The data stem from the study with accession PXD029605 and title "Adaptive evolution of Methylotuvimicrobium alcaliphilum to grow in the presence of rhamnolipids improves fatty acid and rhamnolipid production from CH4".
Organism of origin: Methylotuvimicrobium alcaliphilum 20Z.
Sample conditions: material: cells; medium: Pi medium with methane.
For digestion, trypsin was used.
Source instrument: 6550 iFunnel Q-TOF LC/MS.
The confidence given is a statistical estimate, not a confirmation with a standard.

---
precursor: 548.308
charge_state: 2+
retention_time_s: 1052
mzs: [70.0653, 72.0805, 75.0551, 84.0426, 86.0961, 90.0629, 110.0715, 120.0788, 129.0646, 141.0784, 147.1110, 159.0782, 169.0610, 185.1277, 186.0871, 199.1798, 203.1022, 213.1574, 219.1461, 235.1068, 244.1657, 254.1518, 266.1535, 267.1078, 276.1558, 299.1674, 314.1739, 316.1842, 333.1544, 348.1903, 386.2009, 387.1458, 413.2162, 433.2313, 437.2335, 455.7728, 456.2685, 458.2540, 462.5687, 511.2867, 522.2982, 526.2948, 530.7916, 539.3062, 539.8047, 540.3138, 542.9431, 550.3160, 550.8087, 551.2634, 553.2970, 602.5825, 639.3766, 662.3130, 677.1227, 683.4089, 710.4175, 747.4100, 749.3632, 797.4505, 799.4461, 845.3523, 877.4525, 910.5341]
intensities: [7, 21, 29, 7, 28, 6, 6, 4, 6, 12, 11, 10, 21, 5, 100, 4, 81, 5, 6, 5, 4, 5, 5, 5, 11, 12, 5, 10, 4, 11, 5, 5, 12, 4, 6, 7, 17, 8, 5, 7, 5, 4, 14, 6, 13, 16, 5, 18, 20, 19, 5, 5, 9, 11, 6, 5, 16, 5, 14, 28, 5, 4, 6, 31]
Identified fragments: y1 +K 147.1110; y2 +E 276.1558; y3 +H 413.2162; y4 +L 526.2948; y5 +L 639.3766; y6 +A 710.4175; y7 +S 797.4505; y8 +L 910.5341; y8^2 455.7728; b2 +GQ 186.0871; b3 +L 299.1674; b4 +S 386.2009; b7 +ALL 683.4089; y9-NH3^2 511.2867; b2-NH3 169.0610; b6-NH3 553.2970; prec-H2O^2 539.3062; prec-NH3^2 539.8047; internal AL 185.1277; internal HE 267.1078; immonium L/I 86.0961; immonium H 110.0715
Call: GQLSALLHEK
Reliability: 99%
Modifications: none | Chemical formula: C48H82N14O15 | Calculated monoisotopic mass: 1094.6084 Da | Backbone bonds with an ion: 8 of 9 | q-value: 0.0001 | Residues the ladder does not order: G1-Q2